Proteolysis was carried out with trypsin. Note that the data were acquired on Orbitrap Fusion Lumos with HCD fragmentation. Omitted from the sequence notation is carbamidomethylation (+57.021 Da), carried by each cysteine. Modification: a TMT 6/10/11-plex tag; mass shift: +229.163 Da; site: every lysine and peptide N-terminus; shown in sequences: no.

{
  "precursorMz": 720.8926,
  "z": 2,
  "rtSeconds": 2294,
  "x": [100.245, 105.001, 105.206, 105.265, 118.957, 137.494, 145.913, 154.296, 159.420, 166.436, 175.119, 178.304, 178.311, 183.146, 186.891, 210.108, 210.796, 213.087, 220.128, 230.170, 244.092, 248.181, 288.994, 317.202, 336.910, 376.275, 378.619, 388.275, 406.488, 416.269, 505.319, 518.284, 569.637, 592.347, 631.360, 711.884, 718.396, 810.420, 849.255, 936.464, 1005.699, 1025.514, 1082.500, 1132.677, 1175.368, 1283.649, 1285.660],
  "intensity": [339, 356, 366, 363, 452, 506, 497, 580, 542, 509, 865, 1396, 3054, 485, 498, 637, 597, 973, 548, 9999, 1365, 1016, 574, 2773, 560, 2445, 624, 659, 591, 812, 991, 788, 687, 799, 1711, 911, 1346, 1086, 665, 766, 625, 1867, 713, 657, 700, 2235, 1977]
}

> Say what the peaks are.
376.275 y1 | 505.319 y2 | 592.347 y3 | 810.420 y5 | 1025.514 y7 | 317.202 b1 | 416.269 b2 | 631.360 b4 | 718.396 b5 | 936.464 b7 | 388.275 a2 | 711.884 prec-18^2 | 230.170 tag ion

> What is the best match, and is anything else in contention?
- SVSQSMSEK | confident, 99%

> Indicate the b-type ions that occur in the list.
b1, b2, b4, b5 and b7.